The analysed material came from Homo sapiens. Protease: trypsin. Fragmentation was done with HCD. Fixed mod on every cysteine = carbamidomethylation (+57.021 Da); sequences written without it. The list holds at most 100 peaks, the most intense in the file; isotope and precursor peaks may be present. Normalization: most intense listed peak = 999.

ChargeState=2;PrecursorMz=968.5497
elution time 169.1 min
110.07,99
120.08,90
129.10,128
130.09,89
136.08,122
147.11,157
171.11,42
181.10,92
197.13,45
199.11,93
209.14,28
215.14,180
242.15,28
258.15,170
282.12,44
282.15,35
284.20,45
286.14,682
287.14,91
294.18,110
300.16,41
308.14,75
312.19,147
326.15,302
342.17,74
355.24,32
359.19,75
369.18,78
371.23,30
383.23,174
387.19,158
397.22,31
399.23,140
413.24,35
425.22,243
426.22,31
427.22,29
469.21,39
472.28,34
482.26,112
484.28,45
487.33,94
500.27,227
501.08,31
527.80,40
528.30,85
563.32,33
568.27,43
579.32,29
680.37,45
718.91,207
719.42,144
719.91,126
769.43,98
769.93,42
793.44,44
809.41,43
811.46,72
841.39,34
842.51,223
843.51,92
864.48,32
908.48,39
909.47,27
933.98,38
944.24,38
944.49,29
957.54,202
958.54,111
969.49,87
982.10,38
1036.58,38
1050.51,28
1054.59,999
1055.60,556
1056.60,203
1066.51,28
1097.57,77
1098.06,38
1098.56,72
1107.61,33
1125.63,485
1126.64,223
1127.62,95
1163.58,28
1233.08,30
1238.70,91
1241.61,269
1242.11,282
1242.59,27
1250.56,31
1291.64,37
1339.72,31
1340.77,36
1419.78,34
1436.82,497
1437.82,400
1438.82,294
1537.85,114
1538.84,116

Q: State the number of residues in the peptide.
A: Length: 19 residues.

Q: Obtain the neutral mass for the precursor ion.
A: With 1.00728 as the proton mass, (m/z − 1.00728) × 2 = 1935.085 Da.

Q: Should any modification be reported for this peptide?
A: Yes, this peptide has deamidation on N11.

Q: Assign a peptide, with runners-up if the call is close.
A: DGLITPTIAPN[+0.9840]GAQVLQVK, probability 0.98

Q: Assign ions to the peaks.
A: 1054.59 [y10], 286.14 [b3], 1055.60 [y10 iso1], 1436.82 [y14], 1125.63 [y11], 1437.82 [y14 iso1], 1438.82 [y14 iso2], 500.27 [b5], 842.51 [y8], 1126.64 [y11 iso1], 718.91 [y14²⁺], 1056.60 [y10 iso2], 957.54 [y9], 215.14 [int(IT)], 383.23 [int(PTIA)], 258.15 [a3], 147.11 [y1], 312.19 [int(ITP)], 719.42 [y14²⁺ iso1], 399.23 [b4], 129.10 [y1-H2O], 719.91 [y14²⁺ iso2], 1538.84 [y15 iso1], 1537.85 [y15], 482.26 [b5-H2O], 958.54 [y9 iso1], 294.18 [int(ITP-H2O)], 769.43 [y15²⁺], 487.33 [y4], 199.11 [int(TP)], 843.51 [y8 iso1], 181.10 [int(TP-H2O)], 1238.70 [y12], 287.14 [b3 iso1], 130.09 [y1-NH3], 811.46 [b8], 197.13 [int(IT-H2O)], 284.20 [int(GLI)], 680.37 [b7-H2O], 793.44 [b8-H2O], 568.27 [int(PN[+0.9840]GAQV)], 171.11 [int(GL)], 300.16 [int(TPT)], 527.80 [y10²⁺], 469.21 [int(PN[+0.9840]GAQ)], 282.15 [int(TPT-H2O)], 413.24 [int(ITPT)], 472.28 [a5], 1419.78 [y14-NH3], 563.32 [y11²⁺], 864.48 [b9-H2O], 371.23 [a4], 579.32 [b6-H2O], 242.15 [int(LQ)]

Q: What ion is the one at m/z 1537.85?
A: The ion observed at m/z 1537.85 is y15. It represents the last 15 residues (TPTIAPNGAQVLQVK), charge 1+.

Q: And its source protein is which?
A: Retrotransposon-derived protein PEG10 (PEG10, Q86TG7), residues 568 to 586.